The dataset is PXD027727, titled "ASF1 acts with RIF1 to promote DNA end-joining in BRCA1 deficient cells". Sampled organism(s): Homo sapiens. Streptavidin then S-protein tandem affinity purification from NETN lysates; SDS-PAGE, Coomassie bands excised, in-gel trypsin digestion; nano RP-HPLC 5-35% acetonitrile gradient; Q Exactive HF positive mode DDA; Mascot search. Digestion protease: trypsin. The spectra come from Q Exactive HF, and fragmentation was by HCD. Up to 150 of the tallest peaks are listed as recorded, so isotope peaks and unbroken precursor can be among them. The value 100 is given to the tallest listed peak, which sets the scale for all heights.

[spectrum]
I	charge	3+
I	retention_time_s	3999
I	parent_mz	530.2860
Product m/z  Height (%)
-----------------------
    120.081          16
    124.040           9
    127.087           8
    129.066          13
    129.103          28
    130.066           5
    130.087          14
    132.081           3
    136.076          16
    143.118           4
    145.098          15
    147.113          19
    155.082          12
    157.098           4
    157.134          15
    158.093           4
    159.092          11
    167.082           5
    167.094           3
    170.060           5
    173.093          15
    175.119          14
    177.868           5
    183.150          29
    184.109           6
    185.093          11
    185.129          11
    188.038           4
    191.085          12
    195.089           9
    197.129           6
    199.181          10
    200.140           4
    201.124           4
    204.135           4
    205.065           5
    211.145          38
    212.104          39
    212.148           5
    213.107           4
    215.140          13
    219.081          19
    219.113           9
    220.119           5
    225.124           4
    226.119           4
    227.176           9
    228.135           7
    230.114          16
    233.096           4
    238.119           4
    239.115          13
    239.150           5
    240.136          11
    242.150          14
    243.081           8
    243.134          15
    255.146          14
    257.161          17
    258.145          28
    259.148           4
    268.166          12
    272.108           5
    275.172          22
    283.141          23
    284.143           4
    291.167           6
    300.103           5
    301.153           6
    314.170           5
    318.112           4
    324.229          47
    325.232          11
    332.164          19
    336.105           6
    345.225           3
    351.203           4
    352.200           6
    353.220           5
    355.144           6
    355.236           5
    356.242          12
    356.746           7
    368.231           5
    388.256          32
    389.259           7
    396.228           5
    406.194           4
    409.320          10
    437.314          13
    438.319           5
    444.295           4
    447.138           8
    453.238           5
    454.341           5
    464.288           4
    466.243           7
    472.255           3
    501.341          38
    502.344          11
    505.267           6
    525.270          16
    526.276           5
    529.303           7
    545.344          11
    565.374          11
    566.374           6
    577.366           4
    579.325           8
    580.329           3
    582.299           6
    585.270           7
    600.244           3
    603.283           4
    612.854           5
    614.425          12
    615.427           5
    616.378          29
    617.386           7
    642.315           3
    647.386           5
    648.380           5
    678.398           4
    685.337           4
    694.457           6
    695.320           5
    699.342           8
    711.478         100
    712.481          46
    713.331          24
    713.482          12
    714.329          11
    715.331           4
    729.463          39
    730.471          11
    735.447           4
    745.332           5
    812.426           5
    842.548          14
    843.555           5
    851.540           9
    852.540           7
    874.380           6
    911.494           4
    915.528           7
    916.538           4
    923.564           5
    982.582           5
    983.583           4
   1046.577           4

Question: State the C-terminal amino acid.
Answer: Lysine [K].

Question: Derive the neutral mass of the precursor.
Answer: It is 1587.836 Da, since (m/z − 1.00728) × 3 gives that value.

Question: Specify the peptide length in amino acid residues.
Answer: Residues: 15.

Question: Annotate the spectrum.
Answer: y6 = 711.478, PLL internal = 324.229, y6 isotope = 712.481, b3-H2O = 212.104, y4 = 501.341, y3 = 388.256, y2-NH3 = 258.145, y1-H2O = 129.103, b8-H2O = 713.331, b4-H2O = 283.141, y2 = 275.172, y1 = 147.113, y2-H2O = 257.161, b6-H2O = 525.270, b3 = 230.114, y1-NH3 = 130.087, PLLL internal = 437.314, b2 = 129.066, y6²⁺ = 356.242, y5 = 614.425, y6 2nd isotope = 713.482, y4 isotope = 502.344, PLLLQ internal = 565.374, PLL internal isotope = 325.232, b8-H2O isotope = 714.329, y8-CH4SO = 851.540, y3 isotope = 389.259, y6²⁺ isotope = 356.746, y8-CH4SO isotope = 852.540, y8 = 915.528, b4 = 301.153, MGM[Oxidation] internal = 336.105, PLLLQ internal isotope = 566.374, y6-NH3 = 694.457, b5-H2O = 396.228, LLQ internal = 355.236, PLLL internal isotope = 438.319, y9-CH4SO = 982.582, y5 isotope = 615.427, b6-H2O isotope = 526.276, EMG-H2O internal = 300.103, ALE internal = 314.170, y9-CH4SO isotope = 983.583, b3-H2O isotope = 213.107, y9 = 1046.577, y2-NH3 isotope = 259.148, y8 isotope = 916.538, EMG internal = 318.112, b8-H2O 2nd isotope = 715.331, b4-H2O isotope = 284.143

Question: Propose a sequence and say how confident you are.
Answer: GATALEMGM[Oxidation]PLLLQK
Match probability: 95%
Also possible: none in contention

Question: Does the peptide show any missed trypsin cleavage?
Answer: None were missed.